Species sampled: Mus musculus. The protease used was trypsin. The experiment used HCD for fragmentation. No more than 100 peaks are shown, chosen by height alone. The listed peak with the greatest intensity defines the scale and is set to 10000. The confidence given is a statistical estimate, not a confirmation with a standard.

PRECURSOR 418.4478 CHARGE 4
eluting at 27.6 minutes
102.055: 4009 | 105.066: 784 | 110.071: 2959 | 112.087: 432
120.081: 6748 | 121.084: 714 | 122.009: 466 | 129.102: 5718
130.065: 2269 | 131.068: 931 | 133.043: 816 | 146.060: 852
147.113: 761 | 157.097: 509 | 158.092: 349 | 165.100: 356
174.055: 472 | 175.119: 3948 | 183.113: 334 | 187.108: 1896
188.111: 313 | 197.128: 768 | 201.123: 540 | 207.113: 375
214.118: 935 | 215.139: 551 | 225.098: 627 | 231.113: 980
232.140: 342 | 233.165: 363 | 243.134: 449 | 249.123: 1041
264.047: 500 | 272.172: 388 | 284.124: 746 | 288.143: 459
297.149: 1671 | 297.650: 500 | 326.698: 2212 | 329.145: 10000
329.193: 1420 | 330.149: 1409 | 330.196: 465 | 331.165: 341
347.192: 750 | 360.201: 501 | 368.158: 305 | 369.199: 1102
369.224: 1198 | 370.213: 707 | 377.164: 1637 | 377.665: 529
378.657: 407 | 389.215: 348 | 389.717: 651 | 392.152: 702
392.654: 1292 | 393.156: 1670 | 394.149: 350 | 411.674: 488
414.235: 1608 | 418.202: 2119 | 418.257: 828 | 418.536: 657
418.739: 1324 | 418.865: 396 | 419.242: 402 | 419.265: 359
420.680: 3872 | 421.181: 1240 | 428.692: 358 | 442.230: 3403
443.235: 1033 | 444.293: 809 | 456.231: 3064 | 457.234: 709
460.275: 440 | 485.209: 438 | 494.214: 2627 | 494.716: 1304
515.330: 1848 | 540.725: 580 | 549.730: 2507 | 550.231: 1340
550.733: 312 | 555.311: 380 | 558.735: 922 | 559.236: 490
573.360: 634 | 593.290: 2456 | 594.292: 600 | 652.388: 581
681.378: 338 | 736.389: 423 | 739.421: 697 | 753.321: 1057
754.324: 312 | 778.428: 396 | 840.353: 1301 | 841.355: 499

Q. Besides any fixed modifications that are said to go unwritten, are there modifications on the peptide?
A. Yes. To be listed: carbamidomethylation on the N-terminus and carbamidomethylation on C9.

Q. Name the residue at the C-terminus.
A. Arginine, i.e. R.

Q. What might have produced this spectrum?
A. [Carbamidomethyl]-VGDLLEFSC[Carbamidomethyl]HSGHR
P(correct): 90%

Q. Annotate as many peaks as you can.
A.
- y1, 175.119
- y3, 369.199
- y4, 456.231
- y5, 593.290
- y5^2, 297.149
- y6, 753.321
- y6^2, 377.164
- y7, 840.353
- y7^2, 420.680
- y8^2, 494.214
- y9^2, 558.735
- b1, 157.097
- b2, 214.118
- b3, 329.145
- b4, 442.230
- b5, 555.311
- y1-17, 158.092
- y5-18^2, 288.143
- y6-18^2, 368.158
- y7-18^2, 411.674
- y8-18^2, 485.209
- y9-18^2, 549.730
- a1, 129.102
- a4, 414.235
- internal LE-28, 215.139
- internal HS, 225.098
- internal LE, 243.134
- imm. E, 102.055
- imm. H, 110.071
- imm. R-17, 112.087
- imm. F, 120.081
- imm. C(cam), 133.043
- imm. F iso1, 121.084
- y5^2 iso1, 297.650
- b3 iso1, 330.149
- y6^2 iso1, 377.665
- y7^2 iso1, 421.181
- b4 iso1, 443.235
- y4 iso1, 457.234
- y8^2 iso1, 494.716
- y9-18^2 iso1, 550.231
- y9-18^2 iso2, 550.733
- y9^2 iso1, 559.236
- y5 iso1, 594.292
- y6 iso1, 754.324
- y7 iso1, 841.355

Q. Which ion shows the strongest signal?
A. mz=329.145; ion=b3; description=the first 3 residues (VGD), charge 1+

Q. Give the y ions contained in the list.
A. y1, y3, y4, y5, y6, y7, y8 and y9.

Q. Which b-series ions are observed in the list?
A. b1, b2, b3, b4 and b5.

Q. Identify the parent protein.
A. Complement factor H (Cfh, P06909), residues 589 to 602.